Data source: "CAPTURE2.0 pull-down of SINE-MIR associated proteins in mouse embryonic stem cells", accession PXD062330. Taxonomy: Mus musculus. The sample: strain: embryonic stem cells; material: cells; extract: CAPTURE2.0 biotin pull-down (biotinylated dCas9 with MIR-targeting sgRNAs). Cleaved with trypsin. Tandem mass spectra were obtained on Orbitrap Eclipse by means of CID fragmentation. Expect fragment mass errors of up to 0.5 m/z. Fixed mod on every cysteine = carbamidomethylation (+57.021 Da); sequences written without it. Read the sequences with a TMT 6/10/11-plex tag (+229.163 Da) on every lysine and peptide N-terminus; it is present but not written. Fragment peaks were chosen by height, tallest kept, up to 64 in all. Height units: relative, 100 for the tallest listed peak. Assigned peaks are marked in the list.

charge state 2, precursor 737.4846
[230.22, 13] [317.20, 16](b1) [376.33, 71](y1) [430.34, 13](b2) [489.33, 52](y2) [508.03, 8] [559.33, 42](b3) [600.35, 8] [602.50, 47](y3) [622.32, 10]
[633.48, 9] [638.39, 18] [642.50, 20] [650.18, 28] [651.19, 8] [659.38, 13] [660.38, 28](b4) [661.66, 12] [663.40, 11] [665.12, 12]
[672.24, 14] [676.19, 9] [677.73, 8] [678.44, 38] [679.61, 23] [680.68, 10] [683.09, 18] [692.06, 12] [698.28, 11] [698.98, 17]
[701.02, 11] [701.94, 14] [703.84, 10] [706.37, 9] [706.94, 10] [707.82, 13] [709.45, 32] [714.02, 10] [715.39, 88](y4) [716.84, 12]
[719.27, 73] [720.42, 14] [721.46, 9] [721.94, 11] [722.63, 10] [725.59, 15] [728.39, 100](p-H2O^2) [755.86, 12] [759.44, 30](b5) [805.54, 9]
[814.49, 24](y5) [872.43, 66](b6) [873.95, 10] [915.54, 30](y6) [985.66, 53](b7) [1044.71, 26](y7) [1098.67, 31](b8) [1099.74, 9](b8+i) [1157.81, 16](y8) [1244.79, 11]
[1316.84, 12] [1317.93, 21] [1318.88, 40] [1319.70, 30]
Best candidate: SIETVLLIK (prob. 99%)
Molecular formula: C63[13C]8H126N12[15N]2O18 | Calculated monoisotopic mass: 1472.9584 Da | Error: -2.5 ppm | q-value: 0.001 | Organism: Mus musculus | Measured neutral mass: 1472.955 Da | Order not shown by the fragments: none